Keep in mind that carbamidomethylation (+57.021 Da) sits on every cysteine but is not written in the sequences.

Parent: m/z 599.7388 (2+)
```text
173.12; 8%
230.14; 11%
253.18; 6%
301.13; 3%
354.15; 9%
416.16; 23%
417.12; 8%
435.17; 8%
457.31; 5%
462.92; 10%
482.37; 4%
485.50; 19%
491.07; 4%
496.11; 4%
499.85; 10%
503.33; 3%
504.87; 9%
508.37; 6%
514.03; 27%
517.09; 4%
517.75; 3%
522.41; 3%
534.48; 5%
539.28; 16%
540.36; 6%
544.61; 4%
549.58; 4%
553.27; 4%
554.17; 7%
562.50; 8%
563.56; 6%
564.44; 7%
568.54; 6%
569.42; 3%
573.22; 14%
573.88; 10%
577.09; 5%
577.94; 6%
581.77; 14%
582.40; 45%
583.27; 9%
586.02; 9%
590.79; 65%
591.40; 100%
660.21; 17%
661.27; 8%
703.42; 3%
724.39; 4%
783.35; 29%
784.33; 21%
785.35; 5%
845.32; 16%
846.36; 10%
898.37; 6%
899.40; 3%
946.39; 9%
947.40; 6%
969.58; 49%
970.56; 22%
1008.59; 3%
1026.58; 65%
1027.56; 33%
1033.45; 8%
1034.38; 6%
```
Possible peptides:
1. GDQDPM(ox)GQTSF: confident
Formula: C48H71N13O21S; Bonds covered: 8 of 10; Protein: Putative protein-lysine deacylase ABHD14B (ABHD14B, Q96IU4); Species: Homo sapiens; Residues the ladder does not order: G1-D2, P5-M6
Ion assignments: {"590.79": "precursor-H2O²⁺", "1026.58": "y9", "1027.56": "y9 iso1", "783.35": "y7", "416.16": "b4", "660.21": "b6", "845.32": "b8", "539.28": "y5", "846.36": "b8 iso1", "354.15": "y3", "946.39": "b9", "173.12": "b2", "661.27": "b6 iso1", "1033.45": "b10", "417.12": "b4 iso1", "253.18": "y2", "540.36": "y5 iso1", "1034.38": "b10 iso1", "898.37": "y8", "947.40": "b9 iso1", "482.37": "y4", "496.11": "b5-NH3", "899.40": "y8 iso1", "301.13": "b3"}

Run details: Organism: Homo sapiens. Proteolysis was carried out with chymotrypsin. For these spectra the fragmentation method was CID. Expect fragment mass errors of up to 0.5 m/z.